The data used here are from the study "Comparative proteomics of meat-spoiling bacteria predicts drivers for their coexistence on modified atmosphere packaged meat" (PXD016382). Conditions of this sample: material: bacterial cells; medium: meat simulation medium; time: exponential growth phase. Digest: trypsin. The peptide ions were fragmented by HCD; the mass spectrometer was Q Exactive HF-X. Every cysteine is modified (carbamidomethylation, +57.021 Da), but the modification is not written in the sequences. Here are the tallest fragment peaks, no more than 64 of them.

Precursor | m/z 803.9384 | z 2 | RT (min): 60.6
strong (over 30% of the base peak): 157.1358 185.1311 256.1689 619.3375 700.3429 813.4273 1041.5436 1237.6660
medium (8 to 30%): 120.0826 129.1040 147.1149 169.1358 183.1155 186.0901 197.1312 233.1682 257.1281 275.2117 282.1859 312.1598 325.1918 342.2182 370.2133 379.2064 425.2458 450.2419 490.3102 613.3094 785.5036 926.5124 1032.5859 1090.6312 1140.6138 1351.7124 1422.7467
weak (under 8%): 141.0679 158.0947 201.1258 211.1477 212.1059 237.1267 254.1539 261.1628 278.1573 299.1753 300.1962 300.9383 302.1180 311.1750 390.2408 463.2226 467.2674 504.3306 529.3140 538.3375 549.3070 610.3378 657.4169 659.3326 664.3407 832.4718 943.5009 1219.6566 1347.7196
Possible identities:
  IAANPVDILSYATMK (0.99)
Chemical formula: C72H119N17O22S; Theoretical neutral mass: 1605.8436 Da; Error: +11.6 ppm; Cleavages seen: 13 of 14; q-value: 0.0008; From protein: L-lactate dehydrogenase (ldh, A0A2X0QQL6); Location: 122-136; Protein's organism: Brochothrix thermosphacta; Neutral mass: 1605.862 Da; Order not shown by the fragments: I1-A2
Annotated peaks:
- y1-H2O, 129.10
- y1, 147.11
- a2, 157.14
- internal AN-CO, 158.09
- internal PV-CO, 169.14
- internal LS-H2O, 183.12
- b2, 185.13
- internal AN, 186.09
- internal PV, 197.13
- internal LS, 201.13
- internal NP, 212.11
- b3, 256.17
- internal AAN, 257.13
- y2, 278.16
- internal NPV, 311.18
- internal PVD, 312.16
- a4, 342.22
- b4, 370.21
- y3, 379.21
- internal PVDI, 425.25
- y4, 450.24
- b5, 467.27
- b6-NH3, 549.31
- y5, 613.31
- y11²⁺, 619.34
- b7-NH3, 664.34
- y6, 700.34
- y7, 813.43
- y8, 926.51
- y9, 1041.54
- y10, 1140.61
- y11-H2O, 1219.66
- y11, 1237.67
- y12, 1351.71
- y13, 1422.75